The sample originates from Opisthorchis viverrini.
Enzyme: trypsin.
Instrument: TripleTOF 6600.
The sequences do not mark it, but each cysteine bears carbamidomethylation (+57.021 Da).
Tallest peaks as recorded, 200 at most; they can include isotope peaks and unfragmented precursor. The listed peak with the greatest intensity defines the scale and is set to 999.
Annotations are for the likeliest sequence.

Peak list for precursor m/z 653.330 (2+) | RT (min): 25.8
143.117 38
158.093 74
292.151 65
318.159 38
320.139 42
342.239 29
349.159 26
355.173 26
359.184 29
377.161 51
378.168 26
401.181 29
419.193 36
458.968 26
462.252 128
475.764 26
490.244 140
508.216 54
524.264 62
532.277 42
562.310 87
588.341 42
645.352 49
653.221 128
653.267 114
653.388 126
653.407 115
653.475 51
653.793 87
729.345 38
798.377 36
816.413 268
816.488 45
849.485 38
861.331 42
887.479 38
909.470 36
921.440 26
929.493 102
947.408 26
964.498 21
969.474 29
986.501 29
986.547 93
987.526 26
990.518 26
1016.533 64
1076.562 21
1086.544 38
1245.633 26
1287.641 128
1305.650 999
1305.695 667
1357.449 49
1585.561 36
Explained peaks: y3 419.193, y4 532.277, y5 645.352, y7 816.413, y8 929.493, y9 986.547, y10²⁺ 562.310, b3 320.139, b4 377.161, b5 490.244, b9 887.479, b10 1016.533, y1-NH3 158.093, y3-H2O 401.181, a5 462.252
Call: (pyro)-QAHGIGNILEDR
P(correct): 0.99
Modifications: cyclisation to pyroglutamate on the N-terminus
Formula: C55H88N18O19
Matched intensity: 26%
Source protein: Trematode PH-like domain-containing protein (T265_08367, A0A074Z9A9)
Residues: 69-80
Organism: Opisthorchis viverrini
Order not shown by the fragments: Q1-A2, G6-N7, D11-R12